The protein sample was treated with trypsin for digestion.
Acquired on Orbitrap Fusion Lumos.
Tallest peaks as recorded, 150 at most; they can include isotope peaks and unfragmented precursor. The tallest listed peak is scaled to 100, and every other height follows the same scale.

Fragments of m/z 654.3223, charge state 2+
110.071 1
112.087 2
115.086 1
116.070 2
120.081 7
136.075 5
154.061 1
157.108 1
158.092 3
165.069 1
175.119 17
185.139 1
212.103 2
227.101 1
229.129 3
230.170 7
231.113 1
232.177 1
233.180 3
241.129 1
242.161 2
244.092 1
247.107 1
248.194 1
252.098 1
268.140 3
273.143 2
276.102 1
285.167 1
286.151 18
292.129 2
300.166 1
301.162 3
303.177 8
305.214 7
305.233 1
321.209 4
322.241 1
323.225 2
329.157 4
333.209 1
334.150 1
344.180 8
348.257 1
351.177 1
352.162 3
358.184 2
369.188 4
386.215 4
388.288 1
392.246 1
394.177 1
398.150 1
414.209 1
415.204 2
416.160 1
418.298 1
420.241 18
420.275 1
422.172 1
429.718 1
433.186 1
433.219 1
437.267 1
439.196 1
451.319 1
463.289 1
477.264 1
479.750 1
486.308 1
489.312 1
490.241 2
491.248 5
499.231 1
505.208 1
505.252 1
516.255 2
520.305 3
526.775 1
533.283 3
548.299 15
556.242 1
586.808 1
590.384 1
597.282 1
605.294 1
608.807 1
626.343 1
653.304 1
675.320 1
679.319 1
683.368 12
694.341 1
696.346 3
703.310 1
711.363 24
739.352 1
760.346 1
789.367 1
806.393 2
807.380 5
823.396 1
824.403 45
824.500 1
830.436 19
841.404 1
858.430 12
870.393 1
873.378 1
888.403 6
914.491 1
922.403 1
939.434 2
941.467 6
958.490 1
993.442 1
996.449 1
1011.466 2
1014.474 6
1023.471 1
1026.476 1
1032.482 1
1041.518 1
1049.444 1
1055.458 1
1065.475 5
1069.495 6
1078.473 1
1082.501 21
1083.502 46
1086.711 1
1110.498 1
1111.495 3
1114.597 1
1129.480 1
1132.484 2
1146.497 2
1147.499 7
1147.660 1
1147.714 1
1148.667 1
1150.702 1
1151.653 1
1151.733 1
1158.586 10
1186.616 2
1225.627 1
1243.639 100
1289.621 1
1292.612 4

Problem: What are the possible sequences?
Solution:
* [TMTpro]-DQYFM[Oxidation]QR [high]

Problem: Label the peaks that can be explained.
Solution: 175.119 y1 +R, 303.177 y2 +Q, 597.282 y4 +FM[Oxidation], 760.346 y5 +Y, 888.403 y6 +Q, 420.241 b1 +[TMTpro]-D, 548.299 b2 +Q, 711.363 b3 +Y, 858.430 b4 +F, 157.108 y1-H2O, 158.092 y1-NH3, 285.167 y2-H2O, 286.151 y2-NH3, 386.215 y3-CH4SO, 433.186 y3-NH3, 533.283 y4-CH4SO, 696.346 y5-CH4SO, 824.403 y6-CH4SO, 694.341 b3-NH3, 841.404 b4-NH3, 941.467 b5-CH4SO, 392.246 a1, 520.305 a2, 683.368 a3, 830.436 a4, 439.196 int. QYF, 112.087 Imm-R-NH3, 120.081 Imm-F, 136.075 Imm-Y, 305.214 cleaved tag